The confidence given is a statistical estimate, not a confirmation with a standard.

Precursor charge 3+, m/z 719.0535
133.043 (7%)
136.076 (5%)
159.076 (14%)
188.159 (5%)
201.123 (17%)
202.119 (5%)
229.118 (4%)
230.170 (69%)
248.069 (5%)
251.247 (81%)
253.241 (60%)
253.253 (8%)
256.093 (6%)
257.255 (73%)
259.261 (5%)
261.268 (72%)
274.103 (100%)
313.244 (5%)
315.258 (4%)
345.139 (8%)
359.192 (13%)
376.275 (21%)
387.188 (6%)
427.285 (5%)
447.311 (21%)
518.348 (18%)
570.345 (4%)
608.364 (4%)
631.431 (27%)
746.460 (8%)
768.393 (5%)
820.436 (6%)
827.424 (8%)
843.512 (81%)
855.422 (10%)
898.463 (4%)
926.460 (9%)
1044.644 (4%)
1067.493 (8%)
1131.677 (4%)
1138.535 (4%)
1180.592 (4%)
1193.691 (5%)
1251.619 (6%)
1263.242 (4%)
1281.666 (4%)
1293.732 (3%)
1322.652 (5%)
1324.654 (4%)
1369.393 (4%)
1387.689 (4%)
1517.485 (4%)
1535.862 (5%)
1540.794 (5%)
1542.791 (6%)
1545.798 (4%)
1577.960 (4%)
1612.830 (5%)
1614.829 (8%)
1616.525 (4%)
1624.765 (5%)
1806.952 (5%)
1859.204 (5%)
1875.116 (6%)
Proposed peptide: TGDIASC(+57.02)YSK(+229.16)PDLAAK(+229.16), probability 0.99
Calculated mass: 2154.1397 Da
Error: -0.5 ppm
From protein: UDP-glucose 4-epimerase (MGAL_10B002216, A0A8B6EYS4)
Location: 324-339
Order not fixed by the main ion series: T1-G2, A5-K10
Peak annotations: b3+ 274.10 | y6+ 843.51 | cleaved tag 230.17 | y4+ 631.43 | y1+ 376.28 | y2+ 447.31 | y3+ 518.35 | b2+ 159.08 | a4+ 359.19 | y5+ 746.46 | imm(C(cam)) 133.04 | b4+ 387.19 | b3-H2O+ 256.09 | int(C(+57.02)YSK(+229.16)) 768.39 | imm(Y) 136.08 | int(K(+229.16)PD) 570.35

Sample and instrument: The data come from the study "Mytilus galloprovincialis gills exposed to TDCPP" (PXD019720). Organism of origin: Mytilus galloprovincialis. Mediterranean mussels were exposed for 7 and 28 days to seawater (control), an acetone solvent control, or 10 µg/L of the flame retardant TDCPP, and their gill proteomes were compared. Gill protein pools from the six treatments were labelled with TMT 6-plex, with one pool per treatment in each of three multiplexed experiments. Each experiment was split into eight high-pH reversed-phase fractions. Conditions of this sample: run type: fraction series; material: gills; mixed conditions: control, solvent control (acetone) and TDCPP 10 µg/L at 7 and 28 days; extract: high pH reversed-phase peptide fraction; fraction: fraction 4. The protease used was trypsin. Spectrometer: LTQ Orbitrap Elite.